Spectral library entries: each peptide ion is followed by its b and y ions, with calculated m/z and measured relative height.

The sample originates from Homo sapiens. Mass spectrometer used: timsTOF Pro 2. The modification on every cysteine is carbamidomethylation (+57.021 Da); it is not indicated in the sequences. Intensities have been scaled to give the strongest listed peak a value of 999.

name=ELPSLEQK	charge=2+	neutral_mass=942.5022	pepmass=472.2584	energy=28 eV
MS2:
243.134 : 408 (b_2)
404.214 : 352 (y_3)
427.219 : 492 (b_4)
517.298 : 197 (y_4)
604.330 : 554 (y_5)
701.383 : 999 (y_6)
END

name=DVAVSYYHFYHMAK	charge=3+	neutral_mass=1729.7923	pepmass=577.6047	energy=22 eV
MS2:
215.103 : 150 (b_2)
286.140 : 82 (b_3)
349.190 : 69 (y_3)
385.208 : 90 (b_4)
472.240 : 102 (b_5)
548.755 : 131 (y_8^2+)
630.287 : 123 (y_9^2+)
649.313 : 144 (y_5)
673.803 : 501 (y_10^2+)
723.337 : 330 (y_11^2+)
757.332 : 52 (b_12^2+)
758.856 : 999 (y_12^2+)
792.851 : 84 (b_13^2+)
796.381 : 71 (y_6)
933.440 : 73 (y_7)
1096.503 : 61 (y_8)
END

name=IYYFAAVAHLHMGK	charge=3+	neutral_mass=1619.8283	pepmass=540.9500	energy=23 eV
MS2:
277.155 : 932 (b_2)
440.218 : 999 (b_3)
472.234 : 579 (y_4)
482.263 : 835 (y_9^2+)
517.782 : 897 (y_10^2+)
585.318 : 359 (y_5)
591.316 : 717 (y_11^2+)
672.848 : 901 (y_12^2+)
754.379 : 589 (y_13^2+)
793.414 : 420 (y_7)
963.519 : 456 (y_9)
END

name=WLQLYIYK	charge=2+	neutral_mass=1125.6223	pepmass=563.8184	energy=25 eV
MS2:
300.171 : 298 (b_2)
310.176 : 294 (y_2)
423.260 : 257 (y_3)
428.229 : 237 (b_3)
541.313 : 198 (b_4)
586.324 : 343 (y_4)
699.408 : 247 (y_5)
704.377 : 266 (b_5)
817.461 : 292 (b_6)
827.466 : 999 (y_6)
940.550 : 339 (y_7)
980.524 : 194 (b_7)
END

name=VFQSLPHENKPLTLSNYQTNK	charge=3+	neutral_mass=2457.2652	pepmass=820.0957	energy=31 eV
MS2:
362.203 : 435 (y_3)
575.319 : 490 (b_5)
590.809 : 480 (b_10^2+)
591.312 : 310 (y_10^2+)
639.336 : 485 (b_11^2+)
809.430 : 539 (b_7)
938.473 : 624 (b_8)
942.484 : 999 (y_16^2+)
1042.542 : 535 (y_18^2+)
1068.532 : 455 (y_9)
1180.611 : 555 (b_10)
END

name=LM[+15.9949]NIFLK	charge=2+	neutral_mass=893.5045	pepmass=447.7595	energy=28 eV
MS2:
261.127 : 150 (b_2)
375.170 : 233 (b_3)
407.265 : 894 (y_3)
488.254 : 999 (b_4)
520.349 : 203 (y_4)
634.392 : 511 (y_5)
781.428 : 556 (y_6)
END

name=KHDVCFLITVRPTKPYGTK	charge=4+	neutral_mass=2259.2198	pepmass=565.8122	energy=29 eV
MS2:
381.188 : 341 (b_3)
394.181 : 532 (b_6^2+)
480.257 : 419 (b_4)
565.298 : 341 (y_5)
573.835 : 670 (y_10^2+)
624.359 : 999 (y_11^2+)
640.287 : 209 (b_5)
680.901 : 245 (y_12^2+)
693.393 : 598 (y_6)
737.443 : 819 (y_13^2+)
787.356 : 395 (b_6)
810.977 : 431 (y_14^2+)
890.993 : 479 (y_15^2+)
900.440 : 473 (b_7)
END

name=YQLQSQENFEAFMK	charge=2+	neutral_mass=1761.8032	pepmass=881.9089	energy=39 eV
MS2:
278.153 : 382 (y_2)
292.129 : 859 (b_2)
405.213 : 507 (b_3)
425.222 : 531 (y_3)
496.259 : 999 (y_4)
533.272 : 570 (b_4)
620.304 : 468 (b_5)
625.301 : 398 (y_5)
772.370 : 539 (y_6)
877.405 : 406 (b_7)
991.448 : 492 (b_8)
1143.514 : 429 (y_9)
1230.546 : 390 (y_10)
1358.604 : 523 (y_11)
1471.689 : 632 (y_12)
END

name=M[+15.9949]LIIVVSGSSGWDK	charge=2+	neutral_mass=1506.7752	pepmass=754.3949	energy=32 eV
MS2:
261.127 : 824 (b_2)
374.211 : 922 (b_3)
487.295 : 566 (b_4)
505.241 : 958 (y_4)
586.363 : 572 (b_5)
685.432 : 438 (b_6)
736.326 : 520 (y_7)
772.464 : 623 (b_7)
823.358 : 623 (y_8)
829.485 : 67 (b_8)
922.427 : 304 (y_9)
1021.495 : 561 (y_10)
1134.579 : 999 (y_11)
1247.663 : 288 (y_12)
END